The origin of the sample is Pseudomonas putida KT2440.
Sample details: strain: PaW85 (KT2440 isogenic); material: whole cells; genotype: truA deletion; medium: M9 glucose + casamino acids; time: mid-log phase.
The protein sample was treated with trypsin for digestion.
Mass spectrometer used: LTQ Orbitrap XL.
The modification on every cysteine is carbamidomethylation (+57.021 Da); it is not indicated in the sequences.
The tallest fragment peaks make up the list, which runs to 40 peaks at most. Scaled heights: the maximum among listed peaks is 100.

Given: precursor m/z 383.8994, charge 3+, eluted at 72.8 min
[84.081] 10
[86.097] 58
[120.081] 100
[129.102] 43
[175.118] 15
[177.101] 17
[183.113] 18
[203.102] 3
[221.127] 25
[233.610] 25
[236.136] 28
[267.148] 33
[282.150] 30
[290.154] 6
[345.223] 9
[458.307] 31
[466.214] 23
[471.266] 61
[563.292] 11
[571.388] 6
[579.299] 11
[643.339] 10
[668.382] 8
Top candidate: RGHDLILVAR
Assignment confidence: very strong
Also possible: n/a
Modifications: none; Calculated mass: 1148.6778 Da; Explained intensity: 32%; Bonds covered: 5 of 9; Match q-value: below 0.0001; Protein: NADP-dependent 3-hydroxy acid dehydrogenase YdfG (PP_2989, Q88IL0); Position in protein: 27-36; Taxon: Pseudomonas putida
Peaks accounted for: immonium L/I at 86.10 | y1 at 175.12 | b4 2+ at 233.61 | b5 2+ at 290.15 | y3 at 345.22 | y4 at 458.31 | b4 at 466.21 | y5 at 571.39 | b5 at 579.30